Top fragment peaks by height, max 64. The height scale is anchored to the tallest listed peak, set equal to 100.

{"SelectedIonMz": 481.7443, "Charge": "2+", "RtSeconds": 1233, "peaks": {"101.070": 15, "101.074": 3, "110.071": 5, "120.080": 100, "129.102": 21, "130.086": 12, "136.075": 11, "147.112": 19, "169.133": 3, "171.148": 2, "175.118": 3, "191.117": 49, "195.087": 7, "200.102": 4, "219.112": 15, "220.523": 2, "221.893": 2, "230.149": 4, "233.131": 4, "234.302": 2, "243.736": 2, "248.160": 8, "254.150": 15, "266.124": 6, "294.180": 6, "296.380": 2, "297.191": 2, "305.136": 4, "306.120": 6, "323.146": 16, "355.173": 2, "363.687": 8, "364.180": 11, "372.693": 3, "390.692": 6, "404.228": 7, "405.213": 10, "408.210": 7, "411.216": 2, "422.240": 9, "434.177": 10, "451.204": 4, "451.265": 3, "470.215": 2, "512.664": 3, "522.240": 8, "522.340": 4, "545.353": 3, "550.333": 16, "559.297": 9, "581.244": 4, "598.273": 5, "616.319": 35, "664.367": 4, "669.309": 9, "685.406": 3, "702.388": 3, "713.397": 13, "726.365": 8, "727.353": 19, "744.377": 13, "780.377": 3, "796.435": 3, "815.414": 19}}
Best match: FAQGHQFK (99%)
Elemental formula: C45H63N13O11; Calculated mass: 961.4770 Da; Mass error: -3.1 ppm; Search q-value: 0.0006; Neutral mass: 961.474 Da; Order not fixed by the main ion series: none
Identified fragments:
147.112  y1
294.180  y2
422.240  y3
559.297  y4
616.319  y5
744.377  y6
372.693  y6^2
815.414  y7
408.210  y7^2
219.112  b2
669.309  b6
129.102  y1-H2O
130.086  y1-NH3
404.228  y3-H2O
405.213  y3-NH3
727.353  y6-NH3
364.180  y6-NH3^2
191.117  a2
195.087  int(GH)
200.102  int(AQ)
266.124  int(HQ)
323.146  int(QGH)
451.204  int(QGHQ)
470.215  int(GHQF)
101.070  Q immonium
110.071  H immonium
120.080  F immonium

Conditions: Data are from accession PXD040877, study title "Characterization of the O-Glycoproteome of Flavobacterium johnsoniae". The biological material was derived from Flavobacterium johnsoniae UW101. Conditions of this sample: strain: UW101; extract: SDS-PAGE gel bands, trypsin digest. Digestion was done with trypsin. Measurements were performed with Orbitrap Fusion Lumos as the instrument.